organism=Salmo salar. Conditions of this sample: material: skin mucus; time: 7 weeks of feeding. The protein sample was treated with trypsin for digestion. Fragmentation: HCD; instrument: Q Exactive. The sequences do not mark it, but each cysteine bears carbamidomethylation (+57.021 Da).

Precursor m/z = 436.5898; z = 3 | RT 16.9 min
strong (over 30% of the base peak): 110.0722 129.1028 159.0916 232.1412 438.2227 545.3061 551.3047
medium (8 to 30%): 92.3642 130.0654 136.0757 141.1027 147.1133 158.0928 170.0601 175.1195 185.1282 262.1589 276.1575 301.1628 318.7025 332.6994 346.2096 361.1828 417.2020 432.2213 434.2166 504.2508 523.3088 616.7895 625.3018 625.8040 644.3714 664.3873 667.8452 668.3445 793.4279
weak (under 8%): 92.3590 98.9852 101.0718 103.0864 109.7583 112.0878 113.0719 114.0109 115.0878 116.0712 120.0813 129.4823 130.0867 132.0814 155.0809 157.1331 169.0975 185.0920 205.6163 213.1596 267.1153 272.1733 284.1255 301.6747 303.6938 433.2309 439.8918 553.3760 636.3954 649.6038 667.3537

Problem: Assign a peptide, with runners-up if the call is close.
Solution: SGRHIIVLAEGR
Match probability: 0.99
Other contenders: n/a

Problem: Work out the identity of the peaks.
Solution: 110.0722 [imm. H], 112.0878 [imm. R-NH3], 157.1331 [internal-LA-CO], 158.0928 [y1-NH3], 175.1195 [y1], 185.1282 [internal-LA], 213.1596 [internal-IV], 232.1412 [y2], 276.1575 [b5^2], 301.1628 [b3], 332.6994 [b6^2], 361.1828 [y3], 432.2213 [y4], 438.2227 [b4], 523.3088 [a5], 545.3061 [y5], 551.3047 [b5], 636.3954 [a6], 644.3714 [y6], 664.3873 [b6]